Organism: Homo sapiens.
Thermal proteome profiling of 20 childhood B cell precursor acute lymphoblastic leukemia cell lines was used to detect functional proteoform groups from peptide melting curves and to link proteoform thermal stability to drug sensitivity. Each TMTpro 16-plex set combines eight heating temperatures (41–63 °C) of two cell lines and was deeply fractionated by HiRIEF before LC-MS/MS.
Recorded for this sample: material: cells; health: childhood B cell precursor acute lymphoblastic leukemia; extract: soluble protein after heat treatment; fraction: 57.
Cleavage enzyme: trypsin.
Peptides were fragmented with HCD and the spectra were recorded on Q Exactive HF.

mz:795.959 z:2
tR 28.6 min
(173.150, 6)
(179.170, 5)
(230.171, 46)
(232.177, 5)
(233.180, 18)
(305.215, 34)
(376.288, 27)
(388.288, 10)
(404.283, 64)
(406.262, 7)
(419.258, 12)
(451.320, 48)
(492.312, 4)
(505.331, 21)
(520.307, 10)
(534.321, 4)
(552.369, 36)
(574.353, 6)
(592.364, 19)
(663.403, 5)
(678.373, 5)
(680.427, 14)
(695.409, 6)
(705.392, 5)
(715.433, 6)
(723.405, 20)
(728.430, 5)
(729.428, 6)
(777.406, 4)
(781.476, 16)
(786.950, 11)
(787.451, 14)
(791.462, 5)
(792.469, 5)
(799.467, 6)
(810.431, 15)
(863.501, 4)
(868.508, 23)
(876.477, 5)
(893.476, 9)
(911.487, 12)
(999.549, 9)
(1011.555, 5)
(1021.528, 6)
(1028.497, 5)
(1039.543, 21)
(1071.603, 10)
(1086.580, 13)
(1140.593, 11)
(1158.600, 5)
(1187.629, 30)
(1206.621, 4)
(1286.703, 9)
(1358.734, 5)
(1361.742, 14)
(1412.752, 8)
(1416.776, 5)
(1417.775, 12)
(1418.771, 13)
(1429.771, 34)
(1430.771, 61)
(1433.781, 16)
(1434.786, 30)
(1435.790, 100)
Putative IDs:
  [TMTpro]-VTSMSTQTK[TMTpro] (99%)
PTMs: a TMTpro tag on the N-terminus and a TMTpro tag on K9; Backbone bonds with an ion: 8 of 8; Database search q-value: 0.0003; Protein: Charged multivesicular body protein 2b (CHMP2B, Q9UQN3); Residues: 82-90; Residues the ladder does not order: none
Peak assignments: 305.215 (cleaved tag); 376.288 (a1); 404.283 (b1); 451.320 (y1); 505.331 (b2); 552.369 (y2); 574.353 (b3-H2O); 592.364 (b3); 663.403 (y3-NH3); 680.427 (y3); 695.409 (a4); 705.392 (b4-H2O); 723.405 (b4); 781.476 (y4); 786.950 (parent-H2O++); 787.451 (parent-H2O++ isotope); 810.431 (b5); 868.508 (y5); 893.476 (b6-H2O); 911.487 (b6); 999.549 (y6); 1011.555 (a7); 1021.528 (b7-H2O); 1039.543 (b7); 1086.580 (y7); 1140.593 (b8); 1187.629 (y8)